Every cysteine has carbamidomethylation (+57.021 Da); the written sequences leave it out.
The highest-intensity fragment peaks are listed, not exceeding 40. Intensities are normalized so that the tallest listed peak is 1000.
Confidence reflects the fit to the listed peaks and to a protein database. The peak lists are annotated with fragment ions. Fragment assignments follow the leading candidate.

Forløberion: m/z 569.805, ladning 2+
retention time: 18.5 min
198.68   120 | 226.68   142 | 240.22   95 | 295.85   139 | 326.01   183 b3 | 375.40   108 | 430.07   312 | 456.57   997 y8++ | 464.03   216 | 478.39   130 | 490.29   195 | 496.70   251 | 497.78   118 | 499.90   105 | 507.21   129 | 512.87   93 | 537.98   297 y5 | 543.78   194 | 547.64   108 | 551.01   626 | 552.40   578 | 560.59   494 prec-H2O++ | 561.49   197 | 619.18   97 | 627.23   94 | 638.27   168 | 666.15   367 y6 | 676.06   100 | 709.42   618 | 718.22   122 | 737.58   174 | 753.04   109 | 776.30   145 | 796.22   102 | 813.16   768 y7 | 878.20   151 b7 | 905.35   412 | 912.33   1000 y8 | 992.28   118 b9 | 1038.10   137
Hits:
1. LIVM(+15.99)QYNGGK (0.99)
Intensity explained: 42% | Bonds covered: 6 of 9 | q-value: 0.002 | Observed mass: 1137.595 Da | Stretches of unproven order: Y6-N7

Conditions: Proteolytic enzyme: trypsin. The instrument was LTQ Orbitrap, and the fragmentation method was CID. Expect fragment mass errors of up to 0.5 m/z.